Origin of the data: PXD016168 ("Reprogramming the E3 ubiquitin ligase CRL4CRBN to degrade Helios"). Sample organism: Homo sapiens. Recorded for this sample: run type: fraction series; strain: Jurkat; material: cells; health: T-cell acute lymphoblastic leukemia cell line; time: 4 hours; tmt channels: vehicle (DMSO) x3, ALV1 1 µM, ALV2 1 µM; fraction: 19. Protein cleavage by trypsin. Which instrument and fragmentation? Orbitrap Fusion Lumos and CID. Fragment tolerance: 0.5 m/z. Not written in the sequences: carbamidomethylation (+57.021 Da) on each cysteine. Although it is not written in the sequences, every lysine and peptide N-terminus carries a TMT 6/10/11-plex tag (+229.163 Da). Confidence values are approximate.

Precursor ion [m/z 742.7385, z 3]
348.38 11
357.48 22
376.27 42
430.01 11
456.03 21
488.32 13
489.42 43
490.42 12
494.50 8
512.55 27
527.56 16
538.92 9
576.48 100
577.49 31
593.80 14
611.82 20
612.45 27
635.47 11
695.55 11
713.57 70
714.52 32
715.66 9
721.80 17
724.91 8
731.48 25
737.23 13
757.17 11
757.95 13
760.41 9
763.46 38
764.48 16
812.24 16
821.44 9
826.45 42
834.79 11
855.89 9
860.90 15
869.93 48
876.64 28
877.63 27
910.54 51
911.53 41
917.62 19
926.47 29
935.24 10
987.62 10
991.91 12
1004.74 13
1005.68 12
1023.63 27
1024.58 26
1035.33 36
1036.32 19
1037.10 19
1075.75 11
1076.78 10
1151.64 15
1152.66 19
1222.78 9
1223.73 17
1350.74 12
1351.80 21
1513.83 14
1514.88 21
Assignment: EEFQFLQAQYHSLK (high, 99%)
PTMs: only the fixed ones
Monoisotopic mass: 2225.1886 Da
Precursor mass error: +2.3 ppm
Share of listed intensity explained: 47%
Bonds covered: 12 of 13
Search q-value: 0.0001
Fragment ions:
y4++ 357.48
y1 376.27
b2 488.32
y2 489.42
y2 13C 490.42
y3 576.48
y3 13C 577.49
b8++ 611.82
b3 635.47
y4-H2O 695.55
y4 713.57
y4 13C 714.52
b4 763.46
b4 13C 764.48
y5 876.64
b5 910.54
y6-NH3 987.62
y6 1004.74
b6 1023.63
y7 1075.75
b7 1151.64
b8 1222.78
b9 1350.74
b10 1513.83